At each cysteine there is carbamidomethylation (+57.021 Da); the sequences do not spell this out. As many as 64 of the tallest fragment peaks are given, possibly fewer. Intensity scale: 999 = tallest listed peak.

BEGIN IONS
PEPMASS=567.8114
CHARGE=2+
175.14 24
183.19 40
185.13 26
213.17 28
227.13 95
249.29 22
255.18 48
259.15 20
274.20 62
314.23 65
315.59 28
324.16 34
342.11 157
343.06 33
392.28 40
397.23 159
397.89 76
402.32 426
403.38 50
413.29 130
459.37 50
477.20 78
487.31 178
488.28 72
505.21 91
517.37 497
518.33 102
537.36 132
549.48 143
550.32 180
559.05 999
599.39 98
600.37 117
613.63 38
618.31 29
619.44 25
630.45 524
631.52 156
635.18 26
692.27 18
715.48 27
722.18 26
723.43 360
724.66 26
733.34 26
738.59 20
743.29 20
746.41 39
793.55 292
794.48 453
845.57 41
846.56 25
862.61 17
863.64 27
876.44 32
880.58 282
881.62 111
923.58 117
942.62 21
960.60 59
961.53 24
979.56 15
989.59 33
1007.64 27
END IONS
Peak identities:
175.14	y1
227.13	b2
259.15	y4²⁺
314.23	a3
324.16	b3-H2O
342.11	b3
397.23	y6²⁺
487.31	b4-H2O
488.28	b4-H2O+i
505.21	b4
517.37	y4
518.33	y4+i
559.05	prec-H2O²⁺
600.37	b5-H2O
618.31	b5
630.45	y5
631.52	y5+i
793.55	y6
942.62	b8-H2O
960.60	b8
961.53	b8+i
Assignment: (+26.02)-ISDYITQLR
Match probability: 0.70
Not ruled out: (+26.02)-IDSYITQLR (0.15)
These differ by one swap of neighbours.

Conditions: The biological material was derived from Arabidopsis thaliana. Cleavage enzyme: trypsin. MS used: LTQ Orbitrap Velos. Fragments were measured at unit resolution, so match them within 0.5 m/z.